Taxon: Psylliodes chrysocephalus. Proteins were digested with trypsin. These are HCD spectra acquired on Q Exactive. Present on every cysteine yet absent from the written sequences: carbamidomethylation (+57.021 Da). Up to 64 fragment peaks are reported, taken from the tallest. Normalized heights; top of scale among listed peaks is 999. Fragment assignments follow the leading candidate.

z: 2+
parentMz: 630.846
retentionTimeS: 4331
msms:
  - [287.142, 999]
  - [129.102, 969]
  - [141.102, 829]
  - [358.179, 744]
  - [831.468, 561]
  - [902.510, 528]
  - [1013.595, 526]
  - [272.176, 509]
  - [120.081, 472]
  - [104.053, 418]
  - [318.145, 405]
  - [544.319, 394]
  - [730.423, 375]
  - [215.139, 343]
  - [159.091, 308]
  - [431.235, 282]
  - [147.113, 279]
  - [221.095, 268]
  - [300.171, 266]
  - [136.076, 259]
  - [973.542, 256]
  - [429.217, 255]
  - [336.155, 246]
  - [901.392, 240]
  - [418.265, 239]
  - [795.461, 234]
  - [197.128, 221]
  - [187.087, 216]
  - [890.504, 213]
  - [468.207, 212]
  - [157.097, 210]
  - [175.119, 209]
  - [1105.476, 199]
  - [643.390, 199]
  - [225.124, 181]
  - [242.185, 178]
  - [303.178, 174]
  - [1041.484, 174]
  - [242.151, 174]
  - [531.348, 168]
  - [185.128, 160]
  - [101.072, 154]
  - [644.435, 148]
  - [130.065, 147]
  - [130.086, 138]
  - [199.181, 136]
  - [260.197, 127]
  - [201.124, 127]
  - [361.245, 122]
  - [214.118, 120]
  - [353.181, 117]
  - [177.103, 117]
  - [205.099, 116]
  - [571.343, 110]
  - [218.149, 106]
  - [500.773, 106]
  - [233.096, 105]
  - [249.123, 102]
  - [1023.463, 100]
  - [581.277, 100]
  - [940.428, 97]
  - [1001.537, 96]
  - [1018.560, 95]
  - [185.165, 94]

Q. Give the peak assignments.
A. y1 at 147.113; y2 at 218.149; y4 at 418.265; y5 at 531.348; y6 at 644.435; y8 at 890.504; y9 at 1018.560; y1-H2O at 129.102; y1-NH3 at 130.086; y2-NH3 at 201.124; y9-NH3 at 1001.537; y9-H2O^2 at 500.773; b2-H2O at 225.124; b3-H2O at 353.181; b4-H2O at 468.207; a2 at 215.139; imm(Q) at 101.072; imm(M) at 104.053

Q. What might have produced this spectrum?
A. ELQDMLLSLAK (99%)

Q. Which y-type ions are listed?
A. y1, y2, y4, y5, y6, y8 and y9.